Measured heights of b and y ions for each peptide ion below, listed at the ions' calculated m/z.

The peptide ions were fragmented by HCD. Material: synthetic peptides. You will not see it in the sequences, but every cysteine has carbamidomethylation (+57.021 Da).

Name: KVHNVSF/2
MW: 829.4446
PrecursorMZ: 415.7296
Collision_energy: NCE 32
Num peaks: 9
166.086 100 y1
240.140 22 b4++
253.118 60 y2
289.674 10 b5++
333.190 10 b6++
365.230 18 b3
479.272 18 b4
578.341 15 b5
665.373 6 b6

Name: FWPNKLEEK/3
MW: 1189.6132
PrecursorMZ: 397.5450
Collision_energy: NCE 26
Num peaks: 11
147.113 5 y1
276.155 8 y2
334.155 12 b2
380.714 4 y6++
405.198 3 y3
429.240 100 y7++
518.282 8 y4
522.280 6 y8++
646.377 9 y5
760.420 14 y6
857.473 2 y7

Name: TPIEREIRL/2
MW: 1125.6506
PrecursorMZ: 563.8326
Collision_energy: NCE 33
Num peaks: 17
132.102 6 y1
199.108 17 b2
288.203 50 y2
312.192 8 b3
343.719 36 y5++
401.287 100 y3
408.240 6 y6++
441.234 8 b4
464.782 6 y7++
498.285 53 b8++
513.309 33 y8++
530.330 14 y4
597.336 11 b5
686.431 3 y5
726.378 72 b6
815.473 6 y6
839.462 11 b7

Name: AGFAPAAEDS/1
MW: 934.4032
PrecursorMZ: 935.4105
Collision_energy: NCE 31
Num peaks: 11
221.077 7 y2
276.134 32 b3
347.171 13 b4
421.157 7 y4
444.224 10 b5
492.194 4 y5
515.261 13 b6
586.298 7 b7
589.246 100 y6
660.284 12 y7
715.341 4 b8

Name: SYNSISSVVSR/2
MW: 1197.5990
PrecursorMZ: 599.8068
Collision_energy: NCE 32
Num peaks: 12
175.119 19 y1
251.103 17 b2
262.151 5 y2
361.219 6 y3
365.146 4 b3
452.178 7 b4
460.288 7 y4
547.320 16 y5
634.352 100 y6
747.436 31 y7
834.468 35 y8
948.511 46 y9

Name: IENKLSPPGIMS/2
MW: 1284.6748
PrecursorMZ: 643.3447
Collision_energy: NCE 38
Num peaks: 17
106.050 10 y1
237.090 72 y2
243.134 35 b2
357.177 18 b3
391.724 5 b7++
440.250 3 b8++
468.761 4 b9++
485.272 17 b4
504.249 23 y5
598.356 24 b5
601.301 100 y6
685.388 39 b6
688.333 4 y7
782.441 6 b7
929.512 2 y9
936.515 51 b9
1049.599 18 b10